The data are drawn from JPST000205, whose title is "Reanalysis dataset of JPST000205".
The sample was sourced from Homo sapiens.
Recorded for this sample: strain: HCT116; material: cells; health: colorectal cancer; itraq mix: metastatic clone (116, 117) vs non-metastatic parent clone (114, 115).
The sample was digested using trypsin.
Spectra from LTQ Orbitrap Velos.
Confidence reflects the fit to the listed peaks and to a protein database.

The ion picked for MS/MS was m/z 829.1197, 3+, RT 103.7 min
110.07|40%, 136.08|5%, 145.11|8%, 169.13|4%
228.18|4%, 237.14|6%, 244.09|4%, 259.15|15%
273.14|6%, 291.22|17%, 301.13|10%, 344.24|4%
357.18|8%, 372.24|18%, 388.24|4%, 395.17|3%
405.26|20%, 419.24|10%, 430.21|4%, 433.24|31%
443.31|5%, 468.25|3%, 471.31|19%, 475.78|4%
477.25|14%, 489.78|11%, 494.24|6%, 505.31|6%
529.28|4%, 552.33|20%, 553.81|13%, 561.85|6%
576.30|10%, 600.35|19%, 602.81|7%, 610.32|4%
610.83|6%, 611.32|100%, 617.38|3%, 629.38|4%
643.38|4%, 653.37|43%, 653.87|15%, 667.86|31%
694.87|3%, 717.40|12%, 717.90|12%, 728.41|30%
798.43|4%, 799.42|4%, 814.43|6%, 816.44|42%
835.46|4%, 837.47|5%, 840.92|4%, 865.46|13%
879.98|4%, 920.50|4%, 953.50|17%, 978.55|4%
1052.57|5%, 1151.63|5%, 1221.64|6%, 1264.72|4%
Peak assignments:
611.32	b9^2+
653.37	y4
816.44	y5
110.07	immonium H
667.86	b10^2+
433.24	b6^2+
728.41	b5
552.33	y3
405.26	y2
471.31	b3
600.35	b4
372.24	b2
953.50	y6
291.22	y1
259.15	b1
477.25	y6^2+
865.46	b6
553.81	b8^2+
717.90	b11^2+ isotope
717.40	b11^2+
489.78	b7^2+
301.13	int HY
357.18	int VEQ
145.11	cleaved tag
602.81	b9-NH3^2+
494.24	int VEQH
1221.64	b9
273.14	int HY-CO
237.14	int VH
443.31	a3
837.47	a6
1052.57	y7
1151.63	y8
136.08	immonium Y
835.46	b13^2+
344.24	a2
978.55	b7
388.24	y2-NH3
799.42	y5-NH3
798.43	y5-H2O
1264.72	y9
244.09	int QD
395.17	int EQH
468.25	y6-H2O^2+
Peptide: (itraq4)-NLVEQHIQDIVVHYTFNK(itraq4)
Reliability: high
Alternatives: none
Molecular formula: C108[13C]6H177N29[15N]2O31; Intensity explained: 86%; Backbone bonds with an ion: 17 of 17; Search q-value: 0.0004